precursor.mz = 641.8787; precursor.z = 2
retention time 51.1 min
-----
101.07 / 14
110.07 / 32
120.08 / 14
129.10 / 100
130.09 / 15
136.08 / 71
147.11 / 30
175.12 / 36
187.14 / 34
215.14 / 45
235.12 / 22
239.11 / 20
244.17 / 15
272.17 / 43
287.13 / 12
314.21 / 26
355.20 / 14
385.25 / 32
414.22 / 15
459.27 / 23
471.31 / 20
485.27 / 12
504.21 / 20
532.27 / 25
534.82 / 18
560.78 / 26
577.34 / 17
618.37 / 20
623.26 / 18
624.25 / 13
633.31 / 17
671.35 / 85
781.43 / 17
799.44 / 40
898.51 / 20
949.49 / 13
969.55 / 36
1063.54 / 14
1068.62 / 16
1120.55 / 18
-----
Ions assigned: y1 (175.12); y4 (459.27); y6 (671.35); y7 (799.44); y8 (898.51); y9 (969.55); y10 (1068.62); y10++ (534.82); b2 (215.14); b3 (314.21); b4 (385.25); y7-H2O (781.43); a2 (187.14); Imm-Q (101.07)
Interpretation: TLVAVKPDGVQR
Match probability: 99%
Molecular formula: C56H99N17O17 | Monoisotopic mass: 1281.7405 Da | Error: +1.8 ppm | Bond coverage: 7 of 11 | Protein: Nucleoside diphosphate kinase, mitochondrial (NME4, O00746) | Residues: 40-51 | Taxon: Homo sapiens

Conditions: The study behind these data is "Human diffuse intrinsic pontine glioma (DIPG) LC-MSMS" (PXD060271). Species: Homo sapiens. Experimental condition: material: cells; extract: anti-Flag immunoprecipitation. The peptides come from proteins digested with trypsin. Fragmentation was carried out by HCD, with Q Exactive HF as the instrument.